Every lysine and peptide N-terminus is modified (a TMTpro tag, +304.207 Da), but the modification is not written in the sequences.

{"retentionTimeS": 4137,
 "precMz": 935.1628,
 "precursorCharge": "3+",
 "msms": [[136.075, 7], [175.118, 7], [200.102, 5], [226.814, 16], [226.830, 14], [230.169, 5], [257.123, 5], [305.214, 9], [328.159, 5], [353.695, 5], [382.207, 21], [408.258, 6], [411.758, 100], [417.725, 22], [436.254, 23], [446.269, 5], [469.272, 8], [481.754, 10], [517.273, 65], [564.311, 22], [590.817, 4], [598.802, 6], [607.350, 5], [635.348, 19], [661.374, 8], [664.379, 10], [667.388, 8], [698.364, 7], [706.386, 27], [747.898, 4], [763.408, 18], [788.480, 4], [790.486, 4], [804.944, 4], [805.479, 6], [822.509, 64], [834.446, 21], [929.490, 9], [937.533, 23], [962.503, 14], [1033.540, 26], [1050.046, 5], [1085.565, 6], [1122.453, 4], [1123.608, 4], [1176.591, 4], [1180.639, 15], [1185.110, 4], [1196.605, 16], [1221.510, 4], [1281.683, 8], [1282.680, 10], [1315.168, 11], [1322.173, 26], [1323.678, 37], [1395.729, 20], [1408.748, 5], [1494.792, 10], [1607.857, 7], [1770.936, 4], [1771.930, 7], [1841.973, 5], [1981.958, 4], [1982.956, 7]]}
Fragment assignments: imm(Y) 136.075, y(1) 175.118, internal QA 200.102, internal GAQ 257.123, cleaved tag 305.214, internal QAAG 328.159, a(1) 408.258, y(5)(2+) 411.758, b(1) 436.254, y(6)(2+) 469.272, b(2) 564.311, y(8)(2+) 590.817, a(3) 607.350, b(3) 635.348, y(10)(2+) 698.364, b(4) 706.386, y(11)(2+) 747.898, b(5) 763.408, y(5)-NH3 805.479, y(5) 822.509, b(6) 834.446, precursor-NH3(3+) 929.490, y(6) 937.533, b(7) 962.503, b(8) 1033.540, y(7) 1123.608, y(8) 1180.639, b(9) 1196.605, y(9) 1281.683, y(9) isotope 1282.680, b(20)(2+) 1315.168, y(10) 1395.729, b(11) 1408.748, y(11) 1494.792, y(12) 1607.857, y(13) 1770.936, y(13) isotope 1771.930, y(14) 1841.973, b(16) 1981.958, b(16) isotope 1982.956
Candidate: MQAAGAQAYLVNTGWN[Deamidated]GTGKR
Match confidence: high, 99%
Elemental formula: C110[13C]14H197N31[15N]4O36S
Calculated mass: 2802.4732 Da
Explained intensity: 66%
Bonds covered: 17 of 20
Neutral mass: 2802.467 Da
Order not shown by the fragments: G17-K20

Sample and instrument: The proteins were cleaved with trypsin. The experiment used Orbitrap Fusion Lumos as its mass spectrometer.